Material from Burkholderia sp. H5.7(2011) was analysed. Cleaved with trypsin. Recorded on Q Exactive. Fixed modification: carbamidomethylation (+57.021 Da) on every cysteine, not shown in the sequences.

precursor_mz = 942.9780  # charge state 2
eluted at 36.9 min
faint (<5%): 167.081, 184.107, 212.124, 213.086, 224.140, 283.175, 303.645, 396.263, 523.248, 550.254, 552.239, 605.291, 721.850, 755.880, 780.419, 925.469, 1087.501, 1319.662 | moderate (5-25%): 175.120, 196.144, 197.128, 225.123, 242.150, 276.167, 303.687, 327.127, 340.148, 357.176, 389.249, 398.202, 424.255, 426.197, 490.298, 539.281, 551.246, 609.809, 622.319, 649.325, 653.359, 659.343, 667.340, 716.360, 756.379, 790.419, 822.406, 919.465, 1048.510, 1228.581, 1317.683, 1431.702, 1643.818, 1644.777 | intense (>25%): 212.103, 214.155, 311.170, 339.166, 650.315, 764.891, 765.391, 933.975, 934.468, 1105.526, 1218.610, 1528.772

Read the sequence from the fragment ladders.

The precursor at m/z 942.9780 with charge 2+ has a neutral mass of 1883.941 Da.

The y series goes from the C-terminus, and its starting value is water plus a proton (19.018):
y1 175.120: +156.102 = R
y2 276.167: +101.047 = T
y3 389.249: +113.082 = L/I
y4 490.298: +101.049 = T
y5 653.359: +163.061 = Y
y6 790.419: +137.060 = H
y7 919.465: +129.046 = E
y8 1048.510: +129.045 = E
y9 1105.526: +57.016 = G
y10 1218.610: +113.084 = L/I
y11 1317.683: +99.073 = V
y13 1528.772: +211.089 = a gap consistent with N + P
y14 1643.818: +115.046 = D
From the final y ion to the full peptide (MH+): 241.13 = a gap consistent with L/I + Q

The b series is read from the N-terminus and starts from a proton (1.007):
b2 242.150: +241.143 = a gap consistent with L/I + Q
b3 357.176: +115.026 = D
b ion 667.340: +310.164 = a gap, left open
b ion 780.419: +113.079 = L/I

These singly charged ions give only part of the sequence: <241.143>D<211.089>VLGEEHYTLTR. L = Leu or Ile.

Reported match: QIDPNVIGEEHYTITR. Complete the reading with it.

- QI: calculated 241.143, observed 241.143
- PN: calculated 211.096, observed 211.089
The peptide's calculated mass is 1883.938 Da.

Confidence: 0.99
Peak labels:
175.12 → y1
184.11 → internal PN-CO
212.10 → internal PN
213.09 → internal DP
214.16 → a2
224.14 → b2-H2O
225.12 → b2-NH3
242.15 → b2
276.17 → y2
311.17 → internal PNV
327.13 → internal DPN
339.17 → b3-H2O
340.15 → b3-NH3
357.18 → b3
389.25 → y3
424.26 → internal PNVI
426.20 → internal DPNV
490.30 → y4
550.25 → b5-H2O
551.25 → b5-NH3
609.81 → y10++
649.33 → b6-H2O
650.32 → b6-NH3
653.36 → y5
659.34 → y11++
667.34 → b6
716.36 → y12++
755.88 → y13-H2O++
756.38 → y13-NH3++
764.89 → y13++
765.39 → y13++ 13C
780.42 → b7
790.42 → y6
822.41 → y14++
919.47 → y7
933.98 → precursor-H2O++
934.47 → precursor-NH3++
1048.51 → y8
1105.53 → y9
1218.61 → y10
1317.68 → y11
1528.77 → y13
1643.82 → y14